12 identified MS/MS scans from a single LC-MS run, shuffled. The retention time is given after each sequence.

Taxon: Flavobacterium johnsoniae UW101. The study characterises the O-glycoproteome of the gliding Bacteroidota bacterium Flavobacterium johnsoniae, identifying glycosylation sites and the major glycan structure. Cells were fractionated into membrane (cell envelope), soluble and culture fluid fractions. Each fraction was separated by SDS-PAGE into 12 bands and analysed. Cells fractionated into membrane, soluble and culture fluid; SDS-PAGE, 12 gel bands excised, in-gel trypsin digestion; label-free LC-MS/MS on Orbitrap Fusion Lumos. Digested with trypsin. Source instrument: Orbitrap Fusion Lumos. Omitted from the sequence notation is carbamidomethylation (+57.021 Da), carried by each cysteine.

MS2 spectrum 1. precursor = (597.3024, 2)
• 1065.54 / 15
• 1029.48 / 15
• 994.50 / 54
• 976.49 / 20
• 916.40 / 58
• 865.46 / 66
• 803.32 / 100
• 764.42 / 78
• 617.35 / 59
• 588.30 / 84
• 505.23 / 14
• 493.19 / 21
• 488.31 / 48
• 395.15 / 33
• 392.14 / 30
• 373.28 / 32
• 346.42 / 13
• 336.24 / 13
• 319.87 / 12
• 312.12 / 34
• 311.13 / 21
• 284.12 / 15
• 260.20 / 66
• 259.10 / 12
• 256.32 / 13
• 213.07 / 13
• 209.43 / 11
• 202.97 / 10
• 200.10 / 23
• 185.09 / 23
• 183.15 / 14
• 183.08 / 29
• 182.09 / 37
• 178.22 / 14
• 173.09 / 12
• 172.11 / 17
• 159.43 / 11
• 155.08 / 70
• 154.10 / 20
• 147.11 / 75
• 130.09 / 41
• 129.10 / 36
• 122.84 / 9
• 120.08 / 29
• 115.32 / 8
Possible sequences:
  QAETFEDLLK (high, 99%)
Ion assignments: immonium F = 120.08, y1-H2O+ = 129.10, y1-NH3+ = 130.09, y1+ = 147.11, a2+ = 172.11, b2-H2O+ = 182.09, b2-NH3+ = 183.08, b2+ = 200.10, y2+ = 260.20, b3-H2O+ = 311.13, b3-NH3+ = 312.12, y3+ = 373.28, int. FED = 392.14, y4+ = 488.31, int. TFED = 493.19, int. FEDL = 505.23, precursor-H2O++ = 588.30, y5+ = 617.35, y6+ = 764.42, b7-H2O+ = 803.32, y7+ = 865.46, b8-H2O+ = 916.40, y8-H2O+ = 976.49, y8+ = 994.50, b9-H2O+ = 1029.48, y9+ = 1065.54
RT: 36.7 min

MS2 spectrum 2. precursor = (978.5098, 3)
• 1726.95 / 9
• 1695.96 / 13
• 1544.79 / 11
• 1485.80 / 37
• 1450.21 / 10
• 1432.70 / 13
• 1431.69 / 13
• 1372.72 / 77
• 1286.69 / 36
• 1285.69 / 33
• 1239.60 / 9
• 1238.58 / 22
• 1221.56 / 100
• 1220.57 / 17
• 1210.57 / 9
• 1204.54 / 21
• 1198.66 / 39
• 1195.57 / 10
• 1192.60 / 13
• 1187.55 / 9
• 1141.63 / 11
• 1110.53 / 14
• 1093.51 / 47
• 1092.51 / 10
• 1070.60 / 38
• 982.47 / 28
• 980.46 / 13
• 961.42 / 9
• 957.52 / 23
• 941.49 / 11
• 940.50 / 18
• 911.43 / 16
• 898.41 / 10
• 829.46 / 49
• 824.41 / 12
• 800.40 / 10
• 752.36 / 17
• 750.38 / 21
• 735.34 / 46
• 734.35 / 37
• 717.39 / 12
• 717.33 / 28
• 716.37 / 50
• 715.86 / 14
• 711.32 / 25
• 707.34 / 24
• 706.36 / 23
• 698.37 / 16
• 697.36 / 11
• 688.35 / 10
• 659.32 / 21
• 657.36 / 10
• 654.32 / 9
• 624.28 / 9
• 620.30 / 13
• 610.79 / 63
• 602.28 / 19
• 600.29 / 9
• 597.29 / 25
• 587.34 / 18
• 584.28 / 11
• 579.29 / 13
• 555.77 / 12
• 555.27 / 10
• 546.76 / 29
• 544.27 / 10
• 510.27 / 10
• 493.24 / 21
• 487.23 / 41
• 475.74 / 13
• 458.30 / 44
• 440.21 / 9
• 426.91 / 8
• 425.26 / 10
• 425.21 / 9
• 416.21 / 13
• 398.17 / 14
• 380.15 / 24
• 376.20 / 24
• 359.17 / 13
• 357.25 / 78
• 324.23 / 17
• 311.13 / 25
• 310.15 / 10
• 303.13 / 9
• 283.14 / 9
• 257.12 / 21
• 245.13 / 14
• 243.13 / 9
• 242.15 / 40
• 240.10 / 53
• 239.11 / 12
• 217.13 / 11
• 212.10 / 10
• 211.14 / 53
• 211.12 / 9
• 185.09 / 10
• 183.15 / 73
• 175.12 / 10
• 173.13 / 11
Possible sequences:
  QQASISHPFNQPLLSSGALQIEETPIK (high, 99%)
Ion assignments: int. PL-CO = 183.15, int. PL = 211.14, int. PF-CO = 217.13, b2-H2O+ = 239.11, b2-NH3+ = 240.10, int. LQ = 242.15, int. IE = 243.13, int. PF = 245.13, b2+ = 257.12, int. SSGA = 303.13, b3-H2O+ = 310.15, b3-NH3+ = 311.13, int. PLL = 324.23, y3+ = 357.25, int. PFN = 359.17, b4-NH3+ = 398.17, b8-H2O++ = 416.21, b8++ = 425.21, y4+ = 458.30, int. PFNQ = 487.23, b5-H2O+ = 510.27, b10-H2O++ = 546.76, int. PFNQP = 584.28, y5+ = 587.34, b6-H2O+ = 597.29, b11-H2O++ = 610.79, b12-H2O++ = 659.32, int. PFNQPL = 697.36, y6-H2O+ = 698.37, b13-H2O++ = 715.86, y6+ = 716.37, b7-H2O+ = 734.35, b7-NH3+ = 735.34, b7+ = 752.36, y7+ = 829.46, y8-NH3+ = 940.50, y8+ = 957.52, y9+ = 1070.60, b10-H2O+ = 1092.51, b10-NH3+ = 1093.51, b10+ = 1110.53, y10+ = 1141.63, y11+ = 1198.66, b11-H2O+ = 1220.57, b11-NH3+ = 1221.56, b11+ = 1238.58, y12+ = 1285.69, y12+ iso1 = 1286.69, y13+ = 1372.72, b13-NH3+ = 1431.69, b13-NH3+ iso1 = 1432.70, y14+ = 1485.80, b14-NH3+ = 1544.79, y16+ = 1695.96
RT: 37.9 min

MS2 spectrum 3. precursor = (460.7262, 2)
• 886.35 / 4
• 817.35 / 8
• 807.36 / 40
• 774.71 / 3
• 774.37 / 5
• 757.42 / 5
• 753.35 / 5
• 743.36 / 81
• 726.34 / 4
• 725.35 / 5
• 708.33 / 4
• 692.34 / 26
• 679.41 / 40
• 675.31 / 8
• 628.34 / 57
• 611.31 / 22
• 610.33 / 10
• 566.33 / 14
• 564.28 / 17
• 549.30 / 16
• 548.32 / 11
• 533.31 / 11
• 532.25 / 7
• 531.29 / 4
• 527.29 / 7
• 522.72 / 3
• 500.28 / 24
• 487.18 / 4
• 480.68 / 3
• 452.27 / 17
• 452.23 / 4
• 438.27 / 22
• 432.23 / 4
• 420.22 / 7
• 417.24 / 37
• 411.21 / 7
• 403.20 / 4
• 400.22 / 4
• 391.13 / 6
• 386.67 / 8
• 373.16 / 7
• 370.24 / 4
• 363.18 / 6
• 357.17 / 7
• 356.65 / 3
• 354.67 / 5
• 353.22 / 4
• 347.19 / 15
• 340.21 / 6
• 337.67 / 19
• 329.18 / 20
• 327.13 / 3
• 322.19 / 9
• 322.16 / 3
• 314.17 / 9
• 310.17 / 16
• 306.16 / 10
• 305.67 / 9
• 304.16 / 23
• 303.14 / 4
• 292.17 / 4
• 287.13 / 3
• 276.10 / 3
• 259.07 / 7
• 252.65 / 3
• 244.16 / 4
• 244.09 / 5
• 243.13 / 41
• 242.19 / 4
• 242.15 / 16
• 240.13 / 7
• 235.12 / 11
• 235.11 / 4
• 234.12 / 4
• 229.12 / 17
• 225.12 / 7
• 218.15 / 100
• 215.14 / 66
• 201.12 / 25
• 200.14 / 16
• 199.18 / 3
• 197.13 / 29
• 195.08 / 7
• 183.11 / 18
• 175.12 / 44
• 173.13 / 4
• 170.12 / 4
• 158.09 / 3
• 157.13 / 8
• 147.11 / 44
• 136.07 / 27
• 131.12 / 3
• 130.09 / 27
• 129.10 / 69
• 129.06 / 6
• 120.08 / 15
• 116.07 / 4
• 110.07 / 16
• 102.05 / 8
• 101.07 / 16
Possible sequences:
  LDQM(ox)IER (high, 99%)
Ion assignments: immonium Q = 101.07, immonium E = 102.05, y1-NH3+ = 158.09, y1+ = 175.12, a2+ = 201.12, b2+ = 229.12, y2-NH3+ = 287.13, y2+ = 304.16, a3+ = 329.18, y5-H2O++ = 337.67, b3+ = 357.17, int. DQM(ox) = 391.13, y3-NH3+ = 400.22, y3+ = 417.24, b4-NH3+ = 487.18, y4-CH4SO+ = 500.28, y4+ = 564.28, y5-CH4SO+ = 628.34, y5-NH3+ = 675.31, y5+ = 692.34, y6-CH4SO+ = 743.36, y6+ = 807.36
RT: 21.2 min

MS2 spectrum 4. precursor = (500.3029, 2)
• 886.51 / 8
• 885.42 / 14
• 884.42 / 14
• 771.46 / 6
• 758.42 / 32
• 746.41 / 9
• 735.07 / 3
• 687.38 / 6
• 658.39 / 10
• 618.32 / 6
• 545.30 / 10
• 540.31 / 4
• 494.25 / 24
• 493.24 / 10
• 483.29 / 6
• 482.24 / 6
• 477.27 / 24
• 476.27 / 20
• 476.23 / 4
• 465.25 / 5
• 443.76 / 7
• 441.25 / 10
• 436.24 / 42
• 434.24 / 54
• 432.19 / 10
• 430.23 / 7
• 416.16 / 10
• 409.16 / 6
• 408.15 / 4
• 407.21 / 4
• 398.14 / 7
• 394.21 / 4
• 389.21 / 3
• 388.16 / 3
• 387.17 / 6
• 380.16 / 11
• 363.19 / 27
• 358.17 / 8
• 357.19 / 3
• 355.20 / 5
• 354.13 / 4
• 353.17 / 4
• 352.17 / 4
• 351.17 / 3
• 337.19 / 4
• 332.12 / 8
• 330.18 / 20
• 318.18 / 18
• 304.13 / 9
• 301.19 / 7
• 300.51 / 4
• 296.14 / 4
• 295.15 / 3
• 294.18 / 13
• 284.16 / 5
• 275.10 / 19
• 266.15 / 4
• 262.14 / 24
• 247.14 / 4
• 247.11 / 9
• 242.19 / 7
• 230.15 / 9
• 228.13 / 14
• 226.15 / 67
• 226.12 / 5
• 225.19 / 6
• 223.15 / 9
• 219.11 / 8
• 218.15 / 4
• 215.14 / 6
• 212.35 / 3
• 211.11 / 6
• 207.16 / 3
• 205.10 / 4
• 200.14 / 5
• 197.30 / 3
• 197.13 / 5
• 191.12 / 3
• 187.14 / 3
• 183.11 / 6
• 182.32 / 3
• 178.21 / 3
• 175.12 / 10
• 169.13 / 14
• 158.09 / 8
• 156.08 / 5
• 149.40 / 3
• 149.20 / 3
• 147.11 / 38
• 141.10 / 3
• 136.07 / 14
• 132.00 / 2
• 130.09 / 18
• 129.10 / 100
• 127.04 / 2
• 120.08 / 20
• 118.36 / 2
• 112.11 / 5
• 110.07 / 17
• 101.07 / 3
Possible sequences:
  LKAFVFFK (high, 99%)
Ion assignments: immonium F = 120.08, y1-H2O+ = 129.10, y1-NH3+ = 130.09, y1+ = 147.11, b2+ = 242.19, y2+ = 294.18, y3+ = 441.25, y7++ = 443.76, y4+ = 540.31, y5+ = 687.38, y6+ = 758.42, y7+ = 886.51
RT: 32.8 min

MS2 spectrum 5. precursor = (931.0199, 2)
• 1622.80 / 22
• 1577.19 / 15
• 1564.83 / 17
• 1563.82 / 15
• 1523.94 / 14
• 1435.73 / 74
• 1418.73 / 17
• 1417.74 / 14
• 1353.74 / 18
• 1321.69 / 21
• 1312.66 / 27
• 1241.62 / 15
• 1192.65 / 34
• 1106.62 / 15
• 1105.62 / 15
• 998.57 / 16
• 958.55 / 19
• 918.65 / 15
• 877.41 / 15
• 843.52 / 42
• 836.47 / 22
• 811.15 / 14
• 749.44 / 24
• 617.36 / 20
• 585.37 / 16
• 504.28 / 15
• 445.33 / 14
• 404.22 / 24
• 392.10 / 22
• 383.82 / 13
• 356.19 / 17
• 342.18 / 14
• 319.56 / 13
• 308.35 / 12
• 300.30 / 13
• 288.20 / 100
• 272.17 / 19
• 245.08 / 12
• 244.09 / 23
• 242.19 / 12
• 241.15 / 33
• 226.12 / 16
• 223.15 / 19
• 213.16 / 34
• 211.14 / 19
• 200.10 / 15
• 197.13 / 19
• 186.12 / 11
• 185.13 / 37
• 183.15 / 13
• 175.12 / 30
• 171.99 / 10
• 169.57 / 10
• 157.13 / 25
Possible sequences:
  AIIKNESFDLILTDLR (high, 99%)
Ion assignments: a2+ = 157.13, y1+ = 175.12, b2+ = 185.13, int. IK = 242.19, int. NE = 244.09, y2+ = 288.20, y4+ = 504.28, y5+ = 617.36, y7+ = 843.52, y8+ = 958.55, y9+ = 1105.62, y10+ = 1192.65, y11+ = 1321.69, y12-H2O+ = 1417.74, y12-H2O+ iso1 = 1418.73, y12+ = 1435.73, y13+ = 1563.82, y13+ iso1 = 1564.83
RT: 40.2 min

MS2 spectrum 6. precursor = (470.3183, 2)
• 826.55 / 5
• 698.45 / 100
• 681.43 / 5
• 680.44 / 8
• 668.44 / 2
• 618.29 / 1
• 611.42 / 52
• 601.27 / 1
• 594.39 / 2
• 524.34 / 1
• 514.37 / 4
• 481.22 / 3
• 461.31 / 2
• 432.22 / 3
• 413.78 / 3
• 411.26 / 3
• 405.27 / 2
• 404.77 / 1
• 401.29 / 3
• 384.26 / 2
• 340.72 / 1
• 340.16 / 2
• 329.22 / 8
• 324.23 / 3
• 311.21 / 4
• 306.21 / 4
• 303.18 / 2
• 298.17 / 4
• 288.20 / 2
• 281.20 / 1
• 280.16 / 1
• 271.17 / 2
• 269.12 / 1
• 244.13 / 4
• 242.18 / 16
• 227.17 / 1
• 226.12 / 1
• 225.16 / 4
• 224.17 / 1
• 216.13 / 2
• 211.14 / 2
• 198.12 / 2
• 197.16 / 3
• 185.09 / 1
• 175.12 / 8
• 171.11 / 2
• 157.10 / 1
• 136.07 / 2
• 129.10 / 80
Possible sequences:
  LKSPLIIR (high, 99%)
Ion assignments: int. SP-CO = 157.10, y1+ = 175.12, int. SP = 185.09, int. KS-H2O = 198.12, int. PL = 211.14, int. KS = 216.13, b2-H2O+ = 224.17, b2-NH3+ = 225.16, int. LI = 227.17, b2+ = 242.18, y2-NH3+ = 271.17, int. SPL-H2O = 280.16, y2+ = 288.20, int. SPL = 298.17, y5++ = 306.21, b3-H2O+ = 311.21, int. PLI = 324.23, b3+ = 329.22, y6-H2O++ = 340.72, y3-NH3+ = 384.26, y3+ = 401.29, y7-H2O++ = 404.77, y7-NH3++ = 405.27, int. SPLI = 411.26, y7++ = 413.78, precursor-H2O++ = 461.31, y4+ = 514.37, y5-NH3+ = 594.39, y5+ = 611.42, y6-H2O+ = 680.44, y6+ = 698.45, y7+ = 826.55
RT: 26.7 min

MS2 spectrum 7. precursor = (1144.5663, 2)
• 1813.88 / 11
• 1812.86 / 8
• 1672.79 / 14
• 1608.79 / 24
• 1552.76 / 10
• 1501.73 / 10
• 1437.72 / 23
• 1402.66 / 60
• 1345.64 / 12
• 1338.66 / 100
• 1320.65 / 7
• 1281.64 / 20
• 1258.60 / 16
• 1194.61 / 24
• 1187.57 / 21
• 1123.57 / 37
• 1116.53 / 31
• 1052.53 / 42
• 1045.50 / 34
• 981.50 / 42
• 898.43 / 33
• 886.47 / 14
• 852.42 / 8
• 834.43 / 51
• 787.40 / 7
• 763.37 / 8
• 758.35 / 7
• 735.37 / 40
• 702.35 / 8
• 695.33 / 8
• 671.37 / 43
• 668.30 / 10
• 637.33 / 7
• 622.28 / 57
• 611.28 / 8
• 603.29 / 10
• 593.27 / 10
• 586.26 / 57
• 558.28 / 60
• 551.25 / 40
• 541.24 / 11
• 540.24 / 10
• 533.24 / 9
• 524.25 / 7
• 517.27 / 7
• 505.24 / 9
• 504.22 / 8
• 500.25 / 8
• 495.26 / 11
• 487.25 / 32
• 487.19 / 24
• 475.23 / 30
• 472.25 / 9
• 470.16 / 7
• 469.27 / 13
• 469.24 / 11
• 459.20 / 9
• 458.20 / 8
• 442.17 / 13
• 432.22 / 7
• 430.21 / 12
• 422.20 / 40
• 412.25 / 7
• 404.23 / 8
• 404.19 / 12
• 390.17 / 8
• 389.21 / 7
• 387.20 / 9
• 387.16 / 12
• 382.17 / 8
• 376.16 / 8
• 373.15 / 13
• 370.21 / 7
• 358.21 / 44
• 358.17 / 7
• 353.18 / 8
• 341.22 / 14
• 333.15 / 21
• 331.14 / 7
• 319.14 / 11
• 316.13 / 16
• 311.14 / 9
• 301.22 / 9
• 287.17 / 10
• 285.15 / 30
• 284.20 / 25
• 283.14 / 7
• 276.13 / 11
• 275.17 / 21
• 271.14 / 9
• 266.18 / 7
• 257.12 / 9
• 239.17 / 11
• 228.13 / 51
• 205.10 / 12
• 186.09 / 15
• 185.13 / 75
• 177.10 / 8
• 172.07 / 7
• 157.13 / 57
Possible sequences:
  AIVQGFGNVGSAAAFYLAEM(ox)GAK (high, 99%)
Ion assignments: a2+ = 157.13, b2+ = 185.13, b3-H2O+ = 266.18, int. GNV = 271.14, y3+ = 275.17, b3+ = 284.20, int. VQG = 285.15, int. FGN = 319.14, int. QGF = 333.15, int. IVQ = 341.22, int. NVGS = 358.17, y4-CH4SO+ = 358.21, int. GFGN = 376.16, int. AFY = 382.17, int. QGFG = 390.17, y4-H2O+ = 404.19, b4+ = 412.25, y4+ = 422.20, int. VQGF = 432.22, b5+ = 469.27, y5-CH4SO+ = 487.25, int. AFYL = 495.26, y5-H2O+ = 533.24, y5+ = 551.25, y6-CH4SO+ = 558.28, y6+ = 622.28, y7-CH4SO+ = 671.37, y7+ = 735.37, b8+ = 787.40, y8-CH4SO+ = 834.43, b9+ = 886.47, y8+ = 898.43, y9-CH4SO+ = 981.50, y9+ = 1045.50, y10-CH4SO+ = 1052.53, y10+ = 1116.53, y11-CH4SO+ = 1123.57, y11+ = 1187.57, y12-CH4SO+ = 1194.61, y12+ = 1258.60, y13-CH4SO+ = 1281.64, y14-CH4SO+ = 1338.66, y13+ = 1345.64, y14+ = 1402.66, y15-CH4SO+ = 1437.72, y15+ = 1501.73, y17-CH4SO+ = 1608.79, y17+ = 1672.79
RT: 42.4 min

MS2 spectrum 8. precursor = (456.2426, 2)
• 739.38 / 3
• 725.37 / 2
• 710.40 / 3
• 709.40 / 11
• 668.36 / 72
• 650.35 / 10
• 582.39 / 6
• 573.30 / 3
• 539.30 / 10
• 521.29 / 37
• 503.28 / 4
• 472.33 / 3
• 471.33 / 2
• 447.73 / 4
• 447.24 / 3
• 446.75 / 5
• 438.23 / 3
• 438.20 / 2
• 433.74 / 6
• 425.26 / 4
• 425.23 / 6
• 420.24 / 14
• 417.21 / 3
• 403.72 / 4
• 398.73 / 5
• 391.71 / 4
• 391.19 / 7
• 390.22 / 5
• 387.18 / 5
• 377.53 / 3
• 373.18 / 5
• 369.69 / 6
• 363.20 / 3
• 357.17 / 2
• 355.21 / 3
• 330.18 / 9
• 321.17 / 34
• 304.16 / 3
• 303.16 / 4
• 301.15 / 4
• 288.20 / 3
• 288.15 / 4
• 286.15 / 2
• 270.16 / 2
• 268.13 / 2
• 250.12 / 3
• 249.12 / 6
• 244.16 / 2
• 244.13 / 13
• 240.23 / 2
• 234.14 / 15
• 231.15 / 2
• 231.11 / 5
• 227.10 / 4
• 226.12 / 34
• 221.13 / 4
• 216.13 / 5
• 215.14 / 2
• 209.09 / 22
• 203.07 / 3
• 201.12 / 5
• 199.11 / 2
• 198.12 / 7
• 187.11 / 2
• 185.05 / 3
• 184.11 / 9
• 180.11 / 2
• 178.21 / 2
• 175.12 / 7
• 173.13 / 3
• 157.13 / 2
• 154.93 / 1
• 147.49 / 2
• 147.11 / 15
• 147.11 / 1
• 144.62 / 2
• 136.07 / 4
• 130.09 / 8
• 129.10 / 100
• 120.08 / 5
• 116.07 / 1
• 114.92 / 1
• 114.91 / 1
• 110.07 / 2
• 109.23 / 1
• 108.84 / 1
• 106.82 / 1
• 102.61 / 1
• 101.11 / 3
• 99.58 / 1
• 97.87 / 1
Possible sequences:
  DKFTVSSK (high, 99%)
Ion assignments: immonium K = 101.11, immonium F = 120.08, y1-H2O+ = 129.10, y1-NH3+ = 130.09, y1+ = 147.11, int. TV-CO = 173.13, int. VS = 187.11, int. TV = 201.12, a2+ = 216.13, int. FT-CO = 221.13, b2-H2O+ = 226.12, b2-NH3+ = 227.10, int. FT-H2O = 231.11, y2+ = 234.14, b2+ = 244.13, int. FT = 249.12, int. TVS = 288.15, y3-H2O+ = 303.16, y3+ = 321.17, a3+ = 363.20, b3-H2O+ = 373.18, y7-NH3++ = 390.22, b3+ = 391.19, y7++ = 398.73, y4+ = 420.24, precursor-H2O++ = 447.24, precursor-NH3++ = 447.73, y5-H2O+ = 503.28, y5+ = 521.29, b5-H2O+ = 573.30, y6-H2O+ = 650.35, y6+ = 668.36
RT: 19.9 min

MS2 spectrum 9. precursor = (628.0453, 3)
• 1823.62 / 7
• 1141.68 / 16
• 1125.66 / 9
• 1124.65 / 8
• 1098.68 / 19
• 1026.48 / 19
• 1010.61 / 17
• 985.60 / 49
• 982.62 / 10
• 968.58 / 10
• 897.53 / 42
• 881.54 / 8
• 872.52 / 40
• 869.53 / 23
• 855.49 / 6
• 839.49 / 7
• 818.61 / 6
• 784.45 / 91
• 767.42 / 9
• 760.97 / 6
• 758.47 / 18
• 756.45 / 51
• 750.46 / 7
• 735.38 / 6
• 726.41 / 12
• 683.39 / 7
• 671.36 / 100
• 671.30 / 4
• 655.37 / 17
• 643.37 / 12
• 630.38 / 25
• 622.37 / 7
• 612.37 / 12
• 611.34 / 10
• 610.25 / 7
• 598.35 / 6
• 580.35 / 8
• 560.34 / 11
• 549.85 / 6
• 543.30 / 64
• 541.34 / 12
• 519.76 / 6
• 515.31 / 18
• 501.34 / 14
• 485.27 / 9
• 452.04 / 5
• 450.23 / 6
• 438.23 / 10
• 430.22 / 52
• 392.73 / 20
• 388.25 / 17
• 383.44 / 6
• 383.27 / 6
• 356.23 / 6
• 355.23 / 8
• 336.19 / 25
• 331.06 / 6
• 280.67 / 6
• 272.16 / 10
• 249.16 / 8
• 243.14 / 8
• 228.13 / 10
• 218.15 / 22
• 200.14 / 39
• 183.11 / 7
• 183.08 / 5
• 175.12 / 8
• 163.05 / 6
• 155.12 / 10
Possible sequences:
  RAMAIQLIINKELGLAK (high, 99%)
Ion assignments: y2-H2O+ = 200.14, y2+ = 218.15, int. IN = 228.13, int. NK = 243.14, b5++ = 272.16, b6++ = 336.19, int. IQL = 355.23, int. INK = 356.23, y4+ = 388.25, b7++ = 392.73, b4+ = 430.22, int. INKE = 485.27, y5+ = 501.34, a5+ = 515.31, y10-NH3++ = 541.34, b5+ = 543.30, y10++ = 549.85, y6-H2O+ = 612.37, precursor-NH3+++ = 622.37, y6+ = 630.38, a6+ = 643.37, b6+ = 671.36, a7+ = 756.45, y7+ = 758.47, b7-NH3+ = 767.42, b7+ = 784.45, y8-NH3+ = 855.49, a8+ = 869.53, y8+ = 872.52, b8+ = 897.53, y9-NH3+ = 968.58, a9+ = 982.62, y9+ = 985.60, b9+ = 1010.61, y10+ = 1098.68, b10+ = 1124.65, b10+ iso1 = 1125.66
RT: 36.5 min

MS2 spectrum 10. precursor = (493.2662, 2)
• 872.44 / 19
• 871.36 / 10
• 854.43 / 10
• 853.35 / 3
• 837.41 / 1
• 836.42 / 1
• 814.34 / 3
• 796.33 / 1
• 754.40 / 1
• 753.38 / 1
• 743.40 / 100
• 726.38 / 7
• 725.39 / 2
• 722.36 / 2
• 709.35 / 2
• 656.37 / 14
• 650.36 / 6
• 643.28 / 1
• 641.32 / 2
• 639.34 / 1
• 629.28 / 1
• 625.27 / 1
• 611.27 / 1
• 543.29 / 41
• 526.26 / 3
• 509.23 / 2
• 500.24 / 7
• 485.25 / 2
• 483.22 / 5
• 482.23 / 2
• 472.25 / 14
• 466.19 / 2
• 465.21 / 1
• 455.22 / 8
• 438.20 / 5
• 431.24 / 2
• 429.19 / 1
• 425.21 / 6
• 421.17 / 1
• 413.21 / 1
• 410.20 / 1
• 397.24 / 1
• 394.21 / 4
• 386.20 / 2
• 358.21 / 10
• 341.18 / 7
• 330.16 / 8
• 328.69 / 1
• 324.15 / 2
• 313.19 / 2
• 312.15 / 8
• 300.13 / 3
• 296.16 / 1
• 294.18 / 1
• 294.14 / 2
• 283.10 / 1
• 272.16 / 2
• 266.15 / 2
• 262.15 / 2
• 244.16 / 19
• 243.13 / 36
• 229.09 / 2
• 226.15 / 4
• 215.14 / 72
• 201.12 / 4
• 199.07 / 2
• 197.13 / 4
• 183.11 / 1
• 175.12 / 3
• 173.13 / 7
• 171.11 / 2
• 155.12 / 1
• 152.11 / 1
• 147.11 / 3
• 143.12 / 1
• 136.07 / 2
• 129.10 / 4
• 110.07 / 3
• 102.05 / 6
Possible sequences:
  LESLANNPK (high, 99%)
Ion assignments: immonium E = 102.05, y1-H2O+ = 129.10, y1+ = 147.11, int. SL-CO = 173.13, int. SL-H2O = 183.11, int. SL = 201.12, a2+ = 215.14, y2-H2O+ = 226.15, int. NN = 229.09, b2+ = 243.13, y2+ = 244.16, int. SLA = 272.16, int. ANN = 300.13, b3-H2O+ = 312.15, y6++ = 328.69, b3+ = 330.16, y3-NH3+ = 341.18, y3+ = 358.21, int. SLAN = 386.20, int. LANN = 413.21, y4-NH3+ = 455.22, y4+ = 472.25, y5-NH3+ = 526.26, y5+ = 543.29, y6-NH3+ = 639.34, y6+ = 656.37, y7-H2O+ = 725.39, y7-NH3+ = 726.38, y7+ = 743.40, y8-H2O+ = 854.43, y8+ = 872.44
RT: 22.1 min

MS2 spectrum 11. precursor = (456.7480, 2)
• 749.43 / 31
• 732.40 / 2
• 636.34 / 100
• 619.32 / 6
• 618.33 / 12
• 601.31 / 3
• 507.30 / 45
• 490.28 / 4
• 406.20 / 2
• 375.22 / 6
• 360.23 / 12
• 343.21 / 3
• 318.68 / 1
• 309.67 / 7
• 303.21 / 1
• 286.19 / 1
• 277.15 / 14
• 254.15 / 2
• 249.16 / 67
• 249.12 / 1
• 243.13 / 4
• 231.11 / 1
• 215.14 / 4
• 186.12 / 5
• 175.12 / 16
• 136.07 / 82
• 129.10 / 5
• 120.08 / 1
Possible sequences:
  YLEFGKR (high, 99%)
Ion assignments: immonium F = 120.08, immonium Y = 136.07, y1+ = 175.12, int. GK = 186.12, int. LE-CO = 215.14, int. LE = 243.13, a2+ = 249.16, y4++ = 254.15, b2+ = 277.15, y2-NH3+ = 286.19, y2+ = 303.21, y5-H2O++ = 309.67, y5++ = 318.68, y3-NH3+ = 343.21, y3+ = 360.23, y6++ = 375.22, b3+ = 406.20, y4-NH3+ = 490.28, y4+ = 507.30, y5-H2O+ = 618.33, y5+ = 636.34, y6-NH3+ = 732.40, y6+ = 749.43
RT: 23.6 min

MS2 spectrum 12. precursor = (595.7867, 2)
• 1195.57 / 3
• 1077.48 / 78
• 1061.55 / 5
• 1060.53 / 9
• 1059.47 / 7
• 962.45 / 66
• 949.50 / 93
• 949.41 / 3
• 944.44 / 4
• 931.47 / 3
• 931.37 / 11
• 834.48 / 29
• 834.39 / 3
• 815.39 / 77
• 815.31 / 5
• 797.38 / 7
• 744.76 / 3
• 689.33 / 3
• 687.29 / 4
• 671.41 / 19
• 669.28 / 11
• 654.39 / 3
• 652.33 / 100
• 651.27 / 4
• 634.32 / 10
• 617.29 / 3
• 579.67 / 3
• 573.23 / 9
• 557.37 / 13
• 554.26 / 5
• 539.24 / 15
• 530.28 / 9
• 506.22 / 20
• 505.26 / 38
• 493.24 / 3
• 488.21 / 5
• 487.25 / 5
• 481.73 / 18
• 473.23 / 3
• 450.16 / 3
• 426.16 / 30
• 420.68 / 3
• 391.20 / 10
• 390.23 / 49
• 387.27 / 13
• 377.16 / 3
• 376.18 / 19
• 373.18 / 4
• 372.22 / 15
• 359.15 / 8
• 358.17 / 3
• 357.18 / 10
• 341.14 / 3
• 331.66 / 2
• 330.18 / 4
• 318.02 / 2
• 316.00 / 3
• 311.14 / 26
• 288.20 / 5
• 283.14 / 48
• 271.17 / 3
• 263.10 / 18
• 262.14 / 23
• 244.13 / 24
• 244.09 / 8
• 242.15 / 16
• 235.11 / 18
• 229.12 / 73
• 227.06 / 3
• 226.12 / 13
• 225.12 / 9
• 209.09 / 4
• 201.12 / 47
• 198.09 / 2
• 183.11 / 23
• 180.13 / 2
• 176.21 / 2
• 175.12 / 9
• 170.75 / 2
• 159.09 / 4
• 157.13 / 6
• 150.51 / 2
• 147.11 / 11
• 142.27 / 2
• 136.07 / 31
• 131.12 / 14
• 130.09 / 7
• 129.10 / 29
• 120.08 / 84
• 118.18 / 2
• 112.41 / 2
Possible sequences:
  IDFYFDKDK (high, 99%)
Ion assignments: immonium F = 120.08, y1-H2O+ = 129.10, y1-NH3+ = 130.09, immonium Y = 136.07, y1+ = 147.11, a2+ = 201.12, b2+ = 229.12, int. DF-CO = 235.11, y2-H2O+ = 244.13, y2+ = 262.14, int. DF = 263.10, int. FY-CO = 283.14, int. FY = 311.14, b3-H2O+ = 358.17, int. DKD = 359.15, y3-H2O+ = 372.22, b3+ = 376.18, y3+ = 390.23, int. FDK = 391.20, int. DFY = 426.16, y7++ = 481.73, y4-H2O+ = 487.25, y4+ = 505.26, int. FDKD = 506.22, b4+ = 539.24, int. YFDK = 554.26, int. DFYF = 573.23, y5-H2O+ = 634.32, y5+ = 652.33, y6-H2O+ = 797.38, y6+ = 815.39, y7-H2O+ = 944.44, y7+ = 962.45, y8-H2O+ = 1059.47, y8+ = 1077.48
RT: 30.7 min